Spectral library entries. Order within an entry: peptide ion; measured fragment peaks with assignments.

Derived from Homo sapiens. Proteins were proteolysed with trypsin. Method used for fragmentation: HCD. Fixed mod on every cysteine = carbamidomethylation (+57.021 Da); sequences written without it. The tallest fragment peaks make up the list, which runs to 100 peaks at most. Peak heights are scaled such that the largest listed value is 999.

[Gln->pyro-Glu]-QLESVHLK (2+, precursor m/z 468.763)
110.072;270 (imm H), 120.082;247, 129.067;49, 129.103;179 (y1-H2O), 130.051;17, 130.087;172 (y1-NH3)
136.076;167, 141.066;61, 147.114;298 (y1), 159.114;15 (internal-SV-CO), 171.077;50, 175.119;50
187.072;16, 187.091;17, 187.109;14 (internal-SV), 189.088;33 (internal-ES-CO), 197.129;999 (a2), 199.072;84 (internal-ES-H2O)
199.182;20, 215.139;41 (internal-LE-CO), 217.083;60 (internal-ES), 223.156;63 (internal-HL-CO), 225.103;18, 225.124;368 (b2)
233.129;17, 233.166;13, 235.093;19, 237.136;86 (internal-VH), 239.090;383, 241.988;37
242.187;40 (y2-H2O), 243.135;16 (internal-LE), 250.989;217, 251.152;250 (internal-HL), 253.105;15, 253.142;544
260.198;345 (y2), 261.124;18, 269.162;18, 283.146;125, 292.183;67 (y5++), 294.952;88
306.156;52 (internal-SVH-H2O), 314.162;14, 324.168;206 (internal-SVH), 326.171;65 (a3), 336.156;17 (b3-H2O), 338.693;23
344.156;13, 347.700;474 (y6-H2O++), 350.219;58 (internal-VHL), 354.167;166 (b3), 356.707;69 (y6++), 361.184;24
367.199;67, 379.246;60 (y3-H2O), 397.258;591 (y3), 405.176;14, 407.204;49, 413.249;23 (y7++)
423.189;135 (b4-H2O), 435.201;154, 437.253;123 (internal-SVHL), 441.199;87 (b4), 447.261;22, 453.213;102 (internal-ESVH)
459.758;154 (precursor-H2O++), 478.318;15 (y4-H2O), 486.209;19, 494.262;19, 496.328;276 (y4), 517.275;111
520.289;36, 522.259;42 (b5-H2O), 538.302;21, 540.259;20, 548.287;52, 555.231;37
565.347;34 (y5-H2O), 566.291;68, 567.305;23, 573.239;24, 583.359;921 (y5), 588.311;97
627.316;118, 649.332;78 (a6), 650.344;15, 654.306;21, 659.312;24 (b6-H2O), 672.314;45
673.424;44, 676.377;17, 677.327;259 (b6), 694.392;272 (y6-H2O), 712.403;447 (y6), 735.378;49
751.424;21, 762.415;14 (a7), 790.408;58 (b7), 819.384;14
P(correct): 99%